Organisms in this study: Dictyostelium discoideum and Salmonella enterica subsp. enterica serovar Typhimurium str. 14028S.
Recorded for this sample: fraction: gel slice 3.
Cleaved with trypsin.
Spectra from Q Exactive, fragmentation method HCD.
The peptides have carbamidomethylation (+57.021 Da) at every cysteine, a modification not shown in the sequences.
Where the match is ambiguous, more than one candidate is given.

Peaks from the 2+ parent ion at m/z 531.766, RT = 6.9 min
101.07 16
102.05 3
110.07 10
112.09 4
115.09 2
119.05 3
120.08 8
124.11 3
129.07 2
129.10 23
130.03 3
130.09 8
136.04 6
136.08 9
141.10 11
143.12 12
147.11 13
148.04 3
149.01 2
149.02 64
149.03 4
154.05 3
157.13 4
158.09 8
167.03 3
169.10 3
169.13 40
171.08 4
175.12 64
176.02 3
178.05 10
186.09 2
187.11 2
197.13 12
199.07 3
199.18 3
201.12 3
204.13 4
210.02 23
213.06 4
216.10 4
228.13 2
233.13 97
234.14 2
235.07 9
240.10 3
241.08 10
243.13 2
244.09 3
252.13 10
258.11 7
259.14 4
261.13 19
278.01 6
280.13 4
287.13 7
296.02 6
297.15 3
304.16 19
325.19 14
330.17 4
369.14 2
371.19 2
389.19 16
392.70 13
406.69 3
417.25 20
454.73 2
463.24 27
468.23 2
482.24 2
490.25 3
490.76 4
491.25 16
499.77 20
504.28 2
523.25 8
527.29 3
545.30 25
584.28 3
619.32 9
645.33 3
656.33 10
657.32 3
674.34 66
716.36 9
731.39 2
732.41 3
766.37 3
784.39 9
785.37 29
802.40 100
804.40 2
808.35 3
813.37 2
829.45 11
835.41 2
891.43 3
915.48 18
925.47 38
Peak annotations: y1 at 175.12, y2 at 304.16, y3 at 417.25, y4 at 545.30, y5 at 674.34, y6 at 802.40, y7 at 915.48, b2 at 261.13, b3 at 389.19, y1-NH3 at 158.09, y2-NH3 at 287.13, y4-H2O at 527.29, y5-H2O at 656.33, y5-NH3 at 657.32, y6-H2O at 784.39, y6-NH3 at 785.37, y6-H2O++ at 392.70, b2-CH4SO at 197.13, b3-CH4SO at 325.19, a2 at 233.13, precursor-CH4SO++ at 499.77, precursor-NH3++ at 523.25, int(QE-H2O) at 240.10, int(LE) at 243.13, int(QE) at 258.11, int(LQE) at 371.19, Imm-Q at 101.07, Imm-E at 102.05, Imm-R-NH3 at 112.09
Hits:
  M[Oxidation]LQEQLER	secure, 99%
Modifications: oxidation on M1; Formula: C43H75N13O16S; Order taken from the database: none